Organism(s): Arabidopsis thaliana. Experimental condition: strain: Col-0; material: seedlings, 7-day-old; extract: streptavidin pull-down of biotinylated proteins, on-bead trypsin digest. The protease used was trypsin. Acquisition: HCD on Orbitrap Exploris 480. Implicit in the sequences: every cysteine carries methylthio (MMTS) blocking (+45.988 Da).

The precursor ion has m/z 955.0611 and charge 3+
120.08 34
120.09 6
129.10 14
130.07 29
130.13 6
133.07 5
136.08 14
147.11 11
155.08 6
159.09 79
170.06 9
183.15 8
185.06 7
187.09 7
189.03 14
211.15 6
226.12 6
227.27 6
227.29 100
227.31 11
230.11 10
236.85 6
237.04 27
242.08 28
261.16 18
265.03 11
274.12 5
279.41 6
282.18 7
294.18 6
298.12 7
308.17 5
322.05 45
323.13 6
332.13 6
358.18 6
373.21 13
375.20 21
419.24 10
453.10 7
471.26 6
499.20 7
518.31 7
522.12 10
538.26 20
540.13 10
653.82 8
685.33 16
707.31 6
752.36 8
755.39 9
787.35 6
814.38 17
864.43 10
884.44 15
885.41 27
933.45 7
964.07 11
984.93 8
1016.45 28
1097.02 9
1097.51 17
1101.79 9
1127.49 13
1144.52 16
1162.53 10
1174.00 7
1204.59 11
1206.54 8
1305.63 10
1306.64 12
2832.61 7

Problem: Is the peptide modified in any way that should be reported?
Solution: The answer is no.

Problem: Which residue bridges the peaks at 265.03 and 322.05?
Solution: The distance between the peaks is 57.02, which fits the residue mass of glycine (G), 57.02.

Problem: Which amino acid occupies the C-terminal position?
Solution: Lysine, written K.

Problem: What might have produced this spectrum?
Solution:
1. DCGMSMPIAHVEESWQMAEFYNNK - 99%

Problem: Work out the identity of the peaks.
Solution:
147.11 y1
261.16 y2
375.20 y3
538.26 y4
685.33 y5
814.38 y6
885.41 y7
1016.45 y8
1144.52 y9
1097.02 y18^2+
1162.53 y19^2+
265.03 b2
322.05 b3
453.10 b4
540.13 b5
129.10 y1-H2O
358.18 y3-NH3
1127.49 y9-NH3
522.12 b5-H2O
237.04 a2
183.15 int(PI-CO)
211.15 int(PI)
274.12 int(SW)
282.18 int(PIA)
308.17 int(AHV)
332.13 int(MAE)
419.24 int(PIAH)
518.31 int(PIAHV)
120.08 imm. F
136.08 imm. Y
159.09 imm. W
1097.51 y18^2+ iso1